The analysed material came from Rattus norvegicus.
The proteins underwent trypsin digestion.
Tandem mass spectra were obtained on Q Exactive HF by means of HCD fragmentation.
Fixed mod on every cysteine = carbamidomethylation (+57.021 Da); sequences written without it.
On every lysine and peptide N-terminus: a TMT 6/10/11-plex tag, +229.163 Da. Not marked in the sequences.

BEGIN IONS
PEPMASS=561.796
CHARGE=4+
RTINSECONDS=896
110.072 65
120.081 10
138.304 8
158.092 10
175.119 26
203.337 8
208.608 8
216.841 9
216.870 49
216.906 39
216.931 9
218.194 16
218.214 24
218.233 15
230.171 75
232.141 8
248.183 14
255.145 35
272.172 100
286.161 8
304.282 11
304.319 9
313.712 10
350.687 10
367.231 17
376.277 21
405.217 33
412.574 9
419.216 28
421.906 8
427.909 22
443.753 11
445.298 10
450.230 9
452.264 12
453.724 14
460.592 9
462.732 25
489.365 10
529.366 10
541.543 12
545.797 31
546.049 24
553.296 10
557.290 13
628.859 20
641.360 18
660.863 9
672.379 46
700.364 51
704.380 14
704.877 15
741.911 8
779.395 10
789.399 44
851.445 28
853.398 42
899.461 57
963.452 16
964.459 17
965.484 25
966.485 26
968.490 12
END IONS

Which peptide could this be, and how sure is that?
HFGEHSKPSSQEIM(ox)R (very high, 99%)

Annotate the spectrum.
[(110.072, "immonium H"), (120.081, "immonium F"), (158.092, "y1-NH3"), (175.119, "y1"), (230.171, "intact tag"), (286.161, "b3²⁺"), (350.687, "b4²⁺"), (367.231, "b1"), (419.216, "b5²⁺"), (427.909, "b7³⁺"), (453.724, "b6-H2O²⁺"), (462.732, "b6²⁺"), (545.797, "precursor-CH4SO⁴⁺"), (546.049, "precursor-CH4SO⁴⁺ 13C"), (557.290, "precursor-H2O⁴⁺"), (628.859, "y9-CH4SO²⁺"), (641.360, "b7²⁺"), (660.863, "y9²⁺"), (672.379, "y10-CH4SO²⁺"), (700.364, "b4"), (704.380, "y10²⁺"), (704.877, "y10²⁺ 13C"), (899.461, "y8-CH4SO"), (963.452, "y8"), (964.459, "y8 13C")]

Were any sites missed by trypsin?
Zero.

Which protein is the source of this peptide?
Pituitary-specific positive transcription factor 1 (Pou1f1, P10037), residues 232 to 246 (other genes whose proteins hold it: 2).